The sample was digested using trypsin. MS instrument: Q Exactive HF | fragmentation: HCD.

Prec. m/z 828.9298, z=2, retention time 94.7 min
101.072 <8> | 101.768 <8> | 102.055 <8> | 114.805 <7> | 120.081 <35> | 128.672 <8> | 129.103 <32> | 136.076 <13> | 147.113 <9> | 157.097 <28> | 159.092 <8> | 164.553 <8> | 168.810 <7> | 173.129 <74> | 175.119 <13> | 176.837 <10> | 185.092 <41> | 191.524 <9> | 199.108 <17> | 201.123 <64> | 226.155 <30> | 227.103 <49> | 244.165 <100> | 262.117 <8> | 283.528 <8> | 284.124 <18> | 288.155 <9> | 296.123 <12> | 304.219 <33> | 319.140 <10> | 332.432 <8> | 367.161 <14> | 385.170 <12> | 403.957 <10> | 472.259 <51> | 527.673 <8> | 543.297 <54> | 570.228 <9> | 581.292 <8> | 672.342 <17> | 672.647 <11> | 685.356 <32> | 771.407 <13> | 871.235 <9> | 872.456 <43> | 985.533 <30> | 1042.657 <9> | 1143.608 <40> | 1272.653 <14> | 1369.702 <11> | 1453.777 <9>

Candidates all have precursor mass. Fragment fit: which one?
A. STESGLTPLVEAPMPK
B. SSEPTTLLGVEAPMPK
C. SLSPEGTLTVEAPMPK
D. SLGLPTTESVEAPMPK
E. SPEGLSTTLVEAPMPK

Answer: C

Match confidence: 99%
Identified fragments: 102.055: imm. E | 129.103: y1-18 | 147.113: y1 | 157.097: internal SP-28 | 173.129: a2 | 185.092: internal SP | 199.108: internal PE-28 | 201.123: b2 | 226.155: y2-18 | 227.103: internal PE | 244.165: y2 | 284.124: internal PEG | 288.155: b3 | 385.170: internal PEGT | 472.259: y4 | 543.297: y5 | 672.342: y6 | 685.356: y13^2+ | 771.407: y7 | 872.456: y8 | 1143.608: y11 | 1272.653: y12 | 1369.702: y13